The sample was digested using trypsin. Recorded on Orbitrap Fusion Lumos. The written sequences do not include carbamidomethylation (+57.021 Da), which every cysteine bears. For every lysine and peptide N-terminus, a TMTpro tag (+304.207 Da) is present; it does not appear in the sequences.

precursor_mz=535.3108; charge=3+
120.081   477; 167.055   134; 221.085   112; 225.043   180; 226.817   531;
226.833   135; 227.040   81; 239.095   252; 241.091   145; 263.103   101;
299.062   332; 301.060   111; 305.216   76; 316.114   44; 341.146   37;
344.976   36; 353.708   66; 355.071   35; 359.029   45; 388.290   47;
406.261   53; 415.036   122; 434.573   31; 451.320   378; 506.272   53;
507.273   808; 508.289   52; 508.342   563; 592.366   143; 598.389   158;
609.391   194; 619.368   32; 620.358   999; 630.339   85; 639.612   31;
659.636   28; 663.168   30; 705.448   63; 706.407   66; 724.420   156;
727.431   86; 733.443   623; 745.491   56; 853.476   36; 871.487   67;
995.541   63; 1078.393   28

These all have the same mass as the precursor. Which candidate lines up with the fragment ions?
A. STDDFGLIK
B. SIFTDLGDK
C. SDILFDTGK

(C)
The b and y ion matches total 1 for A, 1 for B and 9 for C.

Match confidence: high, 99%
Explained peaks: [(120.081, "imm(F)"), (263.103, "internal FD"), (305.216, "tag ion"), (353.708, "y4-H2O^2"), (451.320, "y1"), (507.273, "b2"), (508.342, "y2"), (592.366, "a3"), (609.391, "y3"), (620.358, "b3"), (705.448, "a4"), (706.407, "y4-H2O"), (724.420, "y4"), (733.443, "b4"), (853.476, "y5-H2O"), (871.487, "y5"), (995.541, "b6")]